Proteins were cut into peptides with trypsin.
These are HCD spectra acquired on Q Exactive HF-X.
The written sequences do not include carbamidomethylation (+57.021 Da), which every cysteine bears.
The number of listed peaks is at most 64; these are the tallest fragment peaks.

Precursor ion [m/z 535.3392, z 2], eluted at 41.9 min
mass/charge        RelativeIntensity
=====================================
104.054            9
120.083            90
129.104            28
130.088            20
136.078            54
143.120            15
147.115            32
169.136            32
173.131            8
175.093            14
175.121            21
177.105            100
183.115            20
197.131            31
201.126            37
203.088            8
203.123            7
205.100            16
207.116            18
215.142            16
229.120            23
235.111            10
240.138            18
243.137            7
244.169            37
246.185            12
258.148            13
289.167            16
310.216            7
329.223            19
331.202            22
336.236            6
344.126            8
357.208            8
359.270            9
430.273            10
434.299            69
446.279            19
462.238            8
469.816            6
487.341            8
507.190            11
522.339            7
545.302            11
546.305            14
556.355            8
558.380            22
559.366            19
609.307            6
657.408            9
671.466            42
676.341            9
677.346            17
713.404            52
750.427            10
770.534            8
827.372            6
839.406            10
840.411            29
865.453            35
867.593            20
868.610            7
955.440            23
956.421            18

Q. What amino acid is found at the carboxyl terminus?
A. Residue: arginine (R).

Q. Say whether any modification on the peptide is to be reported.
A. Modifications to report: none.

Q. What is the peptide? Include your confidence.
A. MAPVIAALKR (0.99)

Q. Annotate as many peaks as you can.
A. [(434.299, "y8++"), (671.466, "y6"), (558.380, "y5"), (175.121, "y1"), (867.593, "y8"), (175.093, "a2"), (104.054, "immonium M"), (770.534, "y7"), (487.341, "y4"), (203.088, "b2"), (336.236, "y6++"), (469.816, "y9++")]
Likely co-fragmented peptide: IDYMDVSPK (2+, m/z 534.26): y1 147.115, b2 229.120, y2 244.169, y3 331.202, y4 430.273, y5 545.302, y6 676.341, y7 839.406